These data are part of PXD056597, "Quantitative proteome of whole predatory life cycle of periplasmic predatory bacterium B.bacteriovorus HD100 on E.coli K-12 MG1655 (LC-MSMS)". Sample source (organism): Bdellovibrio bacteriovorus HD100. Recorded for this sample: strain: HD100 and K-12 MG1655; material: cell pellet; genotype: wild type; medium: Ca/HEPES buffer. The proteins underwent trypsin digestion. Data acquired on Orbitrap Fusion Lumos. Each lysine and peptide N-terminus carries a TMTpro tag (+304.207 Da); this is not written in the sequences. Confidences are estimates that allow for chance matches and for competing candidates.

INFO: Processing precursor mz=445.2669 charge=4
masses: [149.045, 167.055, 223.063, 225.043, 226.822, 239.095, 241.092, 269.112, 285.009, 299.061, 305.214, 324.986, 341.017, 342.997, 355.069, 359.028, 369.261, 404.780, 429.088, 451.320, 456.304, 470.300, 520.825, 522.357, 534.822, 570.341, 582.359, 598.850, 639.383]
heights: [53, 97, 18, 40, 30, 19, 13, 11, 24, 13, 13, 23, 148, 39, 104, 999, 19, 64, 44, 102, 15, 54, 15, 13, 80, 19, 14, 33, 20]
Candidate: KAMEAGMK - 99%
Matched intensity: 20%
Bond coverage: 7 of 7
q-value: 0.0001
Organism: Bdellovibrio bacteriovorus
What each peak is: 451.320 (y1) | 534.822 (b4^2) | 404.780 (b2^2) | 470.300 (b3^2) | 598.850 (b6^2) | 639.383 (y3) | 369.261 (b1^2) | 570.341 (b5^2) | 582.359 (y2) | 305.214 (cleaved tag)